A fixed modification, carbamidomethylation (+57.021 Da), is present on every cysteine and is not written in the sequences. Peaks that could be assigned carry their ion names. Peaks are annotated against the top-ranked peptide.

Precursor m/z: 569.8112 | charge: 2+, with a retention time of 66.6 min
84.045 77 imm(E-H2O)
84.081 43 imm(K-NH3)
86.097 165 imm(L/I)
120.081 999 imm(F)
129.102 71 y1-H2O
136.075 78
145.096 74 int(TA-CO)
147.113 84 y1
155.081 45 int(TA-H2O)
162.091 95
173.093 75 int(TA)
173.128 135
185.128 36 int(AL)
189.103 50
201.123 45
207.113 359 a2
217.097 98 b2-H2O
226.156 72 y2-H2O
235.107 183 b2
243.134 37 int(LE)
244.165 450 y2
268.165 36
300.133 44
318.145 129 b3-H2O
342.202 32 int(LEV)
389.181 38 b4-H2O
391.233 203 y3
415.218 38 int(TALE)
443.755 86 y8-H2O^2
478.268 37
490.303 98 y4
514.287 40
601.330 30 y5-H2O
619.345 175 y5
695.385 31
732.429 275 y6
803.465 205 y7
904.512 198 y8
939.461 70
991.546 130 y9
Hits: {"FSTALEVFPK": 0.99}
PTMs: none; Chemical formula: C55H83N11O15; Matched intensity: 87%; Source protein: T-complex protein 1 subunit theta (100116313, A0A7M7J578); Protein positions: 446-455; Order not shown by the fragments: none

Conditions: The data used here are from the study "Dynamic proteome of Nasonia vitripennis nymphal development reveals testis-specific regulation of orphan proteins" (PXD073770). This one is from Nasonia vitripennis. enzyme=trypsin. The peptides were measured on Q Exactive HF.